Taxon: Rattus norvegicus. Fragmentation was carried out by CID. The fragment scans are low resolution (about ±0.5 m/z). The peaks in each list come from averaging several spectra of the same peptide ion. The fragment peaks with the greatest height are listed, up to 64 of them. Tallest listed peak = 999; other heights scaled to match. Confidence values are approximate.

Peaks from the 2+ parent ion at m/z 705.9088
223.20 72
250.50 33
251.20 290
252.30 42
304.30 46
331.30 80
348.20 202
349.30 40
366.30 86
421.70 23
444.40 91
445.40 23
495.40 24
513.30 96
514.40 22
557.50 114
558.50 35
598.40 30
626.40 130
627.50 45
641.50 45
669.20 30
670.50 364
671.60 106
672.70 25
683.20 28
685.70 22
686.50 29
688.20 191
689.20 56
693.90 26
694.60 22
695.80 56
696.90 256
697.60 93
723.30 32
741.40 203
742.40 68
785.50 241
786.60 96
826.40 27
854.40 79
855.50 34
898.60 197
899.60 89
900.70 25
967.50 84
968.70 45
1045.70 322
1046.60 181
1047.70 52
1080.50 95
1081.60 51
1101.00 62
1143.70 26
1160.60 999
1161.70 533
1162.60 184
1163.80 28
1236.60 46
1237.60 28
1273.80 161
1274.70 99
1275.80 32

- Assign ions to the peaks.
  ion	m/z
y3	331.30
y4	444.40
y5	557.50
y6	670.50
y7	785.50
y8	898.60
y9	1045.70
y10	1160.60
y11	1273.80
b2	251.20
b3	366.30
b4	513.30
b5	626.40
b6	741.40
b7	854.40
b8	967.50
b11	1236.60
y10-NH3	1143.70
b3-H2O	348.20
b4-H2O	495.40
b6-H2O	723.30
a2	223.20
a5	598.40
prec-H2O++	696.90
y4 M+1	445.40
b4 M+1	514.40
y5 M+1	558.50
b5 M+1	627.50
y6 M+1	671.60
b6 M+1	742.40
y7 M+1	786.60
b7 M+1	855.50
y8 M+1	899.60
y9 M+1	1046.60
y10 M+1	1161.70
b11 M+1	1237.60
y11 M+1	1274.70

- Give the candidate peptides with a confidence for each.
  HLDFLDILLGVR, very high, 99%

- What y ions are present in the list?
  y3, y4, y5, y6, y7, y8, y9, y10 and y11.

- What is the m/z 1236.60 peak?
  The ion observed at m/z 1236.60 is b11. It represents the first 11 residues (HLDFLDILLGV), charge 1+.

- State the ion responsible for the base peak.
  The ion y10 gives the peak at m/z 1160.60; it corresponds to the last 10 residues (DFLDILLGVR), charge 1+.